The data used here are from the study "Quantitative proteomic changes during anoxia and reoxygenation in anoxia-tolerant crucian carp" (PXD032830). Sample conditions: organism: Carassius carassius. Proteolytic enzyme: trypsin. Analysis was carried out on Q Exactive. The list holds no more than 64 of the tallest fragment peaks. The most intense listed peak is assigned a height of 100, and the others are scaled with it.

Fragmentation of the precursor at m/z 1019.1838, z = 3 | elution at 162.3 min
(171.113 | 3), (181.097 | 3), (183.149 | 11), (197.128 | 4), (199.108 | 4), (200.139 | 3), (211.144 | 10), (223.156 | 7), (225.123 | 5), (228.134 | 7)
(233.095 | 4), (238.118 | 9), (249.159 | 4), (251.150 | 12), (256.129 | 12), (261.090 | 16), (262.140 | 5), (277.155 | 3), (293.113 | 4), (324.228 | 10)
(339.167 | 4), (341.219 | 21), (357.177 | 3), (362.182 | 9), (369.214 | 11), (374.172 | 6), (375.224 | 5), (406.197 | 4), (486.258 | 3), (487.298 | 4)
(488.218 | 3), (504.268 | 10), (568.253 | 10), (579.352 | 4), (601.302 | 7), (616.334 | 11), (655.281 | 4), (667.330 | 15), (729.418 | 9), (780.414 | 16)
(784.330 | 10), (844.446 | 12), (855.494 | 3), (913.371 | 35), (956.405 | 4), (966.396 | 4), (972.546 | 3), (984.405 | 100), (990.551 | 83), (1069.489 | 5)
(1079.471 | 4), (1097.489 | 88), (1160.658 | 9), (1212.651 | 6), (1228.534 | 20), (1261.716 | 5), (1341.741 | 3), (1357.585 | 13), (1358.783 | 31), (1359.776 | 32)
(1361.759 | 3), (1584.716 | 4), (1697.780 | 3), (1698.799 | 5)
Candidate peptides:
1) HLEGMSEEAIMELNLPTGIPILYELDK | 99%
Intensity explained: 85%
Backbone bonds with an ion: 19 of 26
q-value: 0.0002
Observed mass: 3054.530 Da
Order not fixed by the main ion series: H1-L2, E3-M5, L13-N14, G18-I19, P20-I21, D26-K27
Fragment ions:
(171.113 | 3) = GI internal, (181.097 | 3) = PT-18 internal, (183.149 | 11) = LP-28 internal, (197.128 | 4) = ?, (199.108 | 4) = PT internal, (200.139 | 3) = LN-28 internal, (211.144 | 10) = LP internal, (223.156 | 7) = a2, (225.123 | 5) = ?, (228.134 | 7) = LN internal
(233.095 | 4) = ME-28 internal, (238.118 | 9) = PTG-18 internal, (249.159 | 4) = LY-28 internal, (251.150 | 12) = b2, (256.129 | 12) = PTG internal, (261.090 | 16) = ME internal, (262.140 | 5) = y2, (277.155 | 3) = LY internal, (293.113 | 4) = YE internal, (324.228 | 10) = IPI internal
(339.167 | 4) = ELN-18 internal, (341.219 | 21) = LNL internal, (357.177 | 3) = ELN internal, (362.182 | 9) = b3-18, (369.214 | 11) = LPTG internal, (374.172 | 6) = IME internal, (375.224 | 5) = y3, (406.197 | 4) = LYE internal, (486.258 | 3) = y4-18, (487.298 | 4) = ?
(488.218 | 3) = MELN internal, (504.268 | 10) = y4, (568.253 | 10) = b5, (579.352 | 4) = PTGIPI internal, (601.302 | 7) = ?, (616.334 | 11) = PILYE internal, (655.281 | 4) = b6, (667.330 | 15) = y5, (729.418 | 9) = PILYEL internal, (780.414 | 16) = y6
(784.330 | 10) = b7, (844.446 | 12) = ?, (855.494 | 3) = ?, (913.371 | 35) = b8, (956.405 | 4) = ?, (966.396 | 4) = b9-18, (972.546 | 3) = y8-18, (984.405 | 100) = b9, (990.551 | 83) = y8, (1069.489 | 5) = ?
(1079.471 | 4) = b10-18, (1097.489 | 88) = b10, (1160.658 | 9) = y10, (1212.651 | 6) = ?, (1228.534 | 20) = b11, (1261.716 | 5) = y11, (1341.741 | 3) = y12-17, (1357.585 | 13) = b12, (1358.783 | 31) = ?, (1359.776 | 32) = ?
(1361.759 | 3) = ?, (1584.716 | 4) = b14, (1697.780 | 3) = b15, (1698.799 | 5) = ?